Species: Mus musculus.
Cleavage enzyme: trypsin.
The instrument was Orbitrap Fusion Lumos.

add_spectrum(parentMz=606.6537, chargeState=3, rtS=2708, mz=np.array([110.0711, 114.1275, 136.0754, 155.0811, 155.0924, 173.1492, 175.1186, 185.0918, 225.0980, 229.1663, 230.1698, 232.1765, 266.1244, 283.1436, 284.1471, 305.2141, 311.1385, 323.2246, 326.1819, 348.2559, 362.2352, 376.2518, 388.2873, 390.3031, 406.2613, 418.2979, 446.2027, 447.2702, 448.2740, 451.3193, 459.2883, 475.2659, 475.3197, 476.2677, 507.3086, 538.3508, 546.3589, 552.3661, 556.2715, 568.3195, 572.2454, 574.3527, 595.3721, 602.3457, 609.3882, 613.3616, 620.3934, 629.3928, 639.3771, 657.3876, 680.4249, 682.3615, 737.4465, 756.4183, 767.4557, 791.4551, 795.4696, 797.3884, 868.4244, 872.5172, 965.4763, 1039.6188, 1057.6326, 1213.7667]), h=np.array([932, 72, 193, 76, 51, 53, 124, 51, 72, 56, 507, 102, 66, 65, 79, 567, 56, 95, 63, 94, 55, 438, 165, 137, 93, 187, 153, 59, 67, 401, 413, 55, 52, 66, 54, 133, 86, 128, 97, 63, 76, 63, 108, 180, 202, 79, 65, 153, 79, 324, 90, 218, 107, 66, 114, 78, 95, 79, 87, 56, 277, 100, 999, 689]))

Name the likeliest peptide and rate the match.
- [TMTpro]-APEPGPPADGGPGAPAR, probability 0.99

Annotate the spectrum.
175.12: y1 | 305.21: whole tag | 326.18: y3-NH3 | 348.26: a1 | 376.25: b1 | 568.32: y6 | 574.35: a3 | 602.35: b3 | 682.36: y8 | 756.42: b5 | 797.39: y9 | 868.42: y10 | 965.48: y11

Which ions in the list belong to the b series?
b1, b3 and b5.